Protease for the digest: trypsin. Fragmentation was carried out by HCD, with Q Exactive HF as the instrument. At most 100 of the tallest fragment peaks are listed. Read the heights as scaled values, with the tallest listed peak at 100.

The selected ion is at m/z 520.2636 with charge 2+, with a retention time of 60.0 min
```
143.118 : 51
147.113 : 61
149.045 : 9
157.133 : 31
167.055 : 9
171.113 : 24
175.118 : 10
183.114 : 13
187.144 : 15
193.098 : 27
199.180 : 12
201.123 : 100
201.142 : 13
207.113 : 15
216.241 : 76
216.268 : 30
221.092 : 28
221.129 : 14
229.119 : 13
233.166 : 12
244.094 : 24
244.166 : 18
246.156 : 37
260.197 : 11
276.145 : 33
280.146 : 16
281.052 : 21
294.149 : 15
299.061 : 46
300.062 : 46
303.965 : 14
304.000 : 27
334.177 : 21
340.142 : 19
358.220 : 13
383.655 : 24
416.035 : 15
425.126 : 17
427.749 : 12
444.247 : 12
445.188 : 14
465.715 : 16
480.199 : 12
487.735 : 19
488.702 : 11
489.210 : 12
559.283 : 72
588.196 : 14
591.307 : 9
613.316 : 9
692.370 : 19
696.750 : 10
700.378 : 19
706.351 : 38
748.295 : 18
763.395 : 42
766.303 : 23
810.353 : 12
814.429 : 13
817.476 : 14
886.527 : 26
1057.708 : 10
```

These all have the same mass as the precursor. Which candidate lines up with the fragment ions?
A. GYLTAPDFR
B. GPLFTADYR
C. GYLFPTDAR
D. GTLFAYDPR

Candidate C.

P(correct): 0.98
Ion assignments: 175.118 -> y1 | 246.156 -> y2 | 559.283 -> y5 | 280.146 -> y5 2+ | 706.351 -> y6 | 221.092 -> b2 | 334.177 -> b3 | 193.098 -> a2